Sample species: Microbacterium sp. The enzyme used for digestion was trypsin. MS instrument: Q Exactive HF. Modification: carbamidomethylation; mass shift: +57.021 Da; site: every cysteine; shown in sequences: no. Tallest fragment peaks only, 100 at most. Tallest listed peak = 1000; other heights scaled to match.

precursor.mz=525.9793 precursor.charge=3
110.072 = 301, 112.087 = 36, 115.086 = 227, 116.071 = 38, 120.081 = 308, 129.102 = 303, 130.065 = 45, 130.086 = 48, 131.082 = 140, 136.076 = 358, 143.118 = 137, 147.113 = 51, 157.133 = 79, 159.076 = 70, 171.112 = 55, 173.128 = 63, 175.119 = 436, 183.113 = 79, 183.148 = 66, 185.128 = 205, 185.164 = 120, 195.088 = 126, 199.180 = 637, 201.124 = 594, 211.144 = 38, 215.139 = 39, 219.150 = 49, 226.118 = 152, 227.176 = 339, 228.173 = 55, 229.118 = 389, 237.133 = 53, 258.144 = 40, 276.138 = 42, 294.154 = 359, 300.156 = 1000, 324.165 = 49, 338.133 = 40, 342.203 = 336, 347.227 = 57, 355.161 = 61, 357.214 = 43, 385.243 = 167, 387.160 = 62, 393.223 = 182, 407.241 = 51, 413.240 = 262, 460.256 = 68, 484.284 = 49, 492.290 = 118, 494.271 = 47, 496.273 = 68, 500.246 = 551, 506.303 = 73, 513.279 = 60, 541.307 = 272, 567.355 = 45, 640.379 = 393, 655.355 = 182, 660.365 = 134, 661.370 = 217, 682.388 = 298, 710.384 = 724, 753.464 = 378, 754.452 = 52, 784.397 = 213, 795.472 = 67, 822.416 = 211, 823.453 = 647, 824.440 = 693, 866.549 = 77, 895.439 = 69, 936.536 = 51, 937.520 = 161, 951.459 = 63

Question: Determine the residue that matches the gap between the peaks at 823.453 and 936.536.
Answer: The match is leucine or isoleucine (L/I): gap 113.083, residue mass 113.084.

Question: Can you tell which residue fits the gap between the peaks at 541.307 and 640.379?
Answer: Observed difference: 99.072. Matching residue: valine (V). Residue mass: 99.068.

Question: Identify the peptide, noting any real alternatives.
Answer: DRDLPIIIVGHVTK (high, 99%)

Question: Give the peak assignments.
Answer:
- 710.384: b6
- 823.453: b7
- 500.246: b4
- 640.379: y6
- 753.464: y7
- 294.154: internal VGH
- 129.102: y1-H2O
- 110.072: immonium H
- 682.388: a6
- 541.307: y5
- 393.223: internal VGHV
- 866.549: y8
- 795.472: a7
- 387.160: b3
- 347.227: y3
- 936.536: b8
- 147.113: y1
- 407.241: internal IVGH
- 484.284: y4
- 130.086: y1-NH3
- 116.071: y2-NH3++
- 112.087: immonium R-NH3
Another precursor seems to contribute: VKEPIPQEYGFLR (3+), giving y1 175.119, b3 357.214, y4 492.290, y5 655.355, y6 784.397